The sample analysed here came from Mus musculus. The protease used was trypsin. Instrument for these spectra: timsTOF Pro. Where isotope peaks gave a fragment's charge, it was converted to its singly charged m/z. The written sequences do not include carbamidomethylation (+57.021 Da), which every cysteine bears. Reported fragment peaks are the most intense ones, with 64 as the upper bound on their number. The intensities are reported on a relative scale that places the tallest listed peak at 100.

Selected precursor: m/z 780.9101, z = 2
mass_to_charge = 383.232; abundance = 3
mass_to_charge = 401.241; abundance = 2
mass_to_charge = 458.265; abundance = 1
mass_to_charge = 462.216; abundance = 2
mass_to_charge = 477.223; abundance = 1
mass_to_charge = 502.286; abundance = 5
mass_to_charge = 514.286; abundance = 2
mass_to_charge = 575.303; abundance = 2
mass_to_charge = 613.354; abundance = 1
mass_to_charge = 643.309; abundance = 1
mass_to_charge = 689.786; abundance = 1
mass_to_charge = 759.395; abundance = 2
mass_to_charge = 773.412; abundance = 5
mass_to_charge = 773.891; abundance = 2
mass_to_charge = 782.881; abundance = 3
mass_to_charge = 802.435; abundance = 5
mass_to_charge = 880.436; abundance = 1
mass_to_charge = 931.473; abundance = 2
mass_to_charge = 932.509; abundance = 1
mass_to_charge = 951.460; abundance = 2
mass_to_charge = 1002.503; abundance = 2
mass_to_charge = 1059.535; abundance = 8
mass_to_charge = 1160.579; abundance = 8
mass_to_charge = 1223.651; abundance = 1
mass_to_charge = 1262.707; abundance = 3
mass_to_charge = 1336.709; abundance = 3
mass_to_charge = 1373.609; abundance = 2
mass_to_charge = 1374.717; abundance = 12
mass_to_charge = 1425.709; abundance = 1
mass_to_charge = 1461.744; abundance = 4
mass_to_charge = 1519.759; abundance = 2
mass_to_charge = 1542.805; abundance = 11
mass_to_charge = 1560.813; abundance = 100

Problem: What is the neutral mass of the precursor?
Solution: 1559.806 Da, the result of (m/z minus 1.00728) times 2.

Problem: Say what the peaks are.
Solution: 383.232 [b3-H2O], 401.241 [b3], 462.216 [y4], 502.286 [b4], 575.303 [y5], 759.395 [b7], 802.435 [y8], 931.473 [y9], 1002.503 [y10], 1059.535 [y11], 1160.579 [y12], 1374.717 [y13], 1461.744 [y14], 1560.813 [prec]

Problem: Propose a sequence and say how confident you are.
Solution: VSK[hydroxyisobutyryl]TGAEGAVLDEAK
Probability: 90%
Lower-ranked matches: none found

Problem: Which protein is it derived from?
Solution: Kinesin-1 heavy chain (Kif5b, Q61768), residues 238 to 252; number of other genes with the same peptide: 6.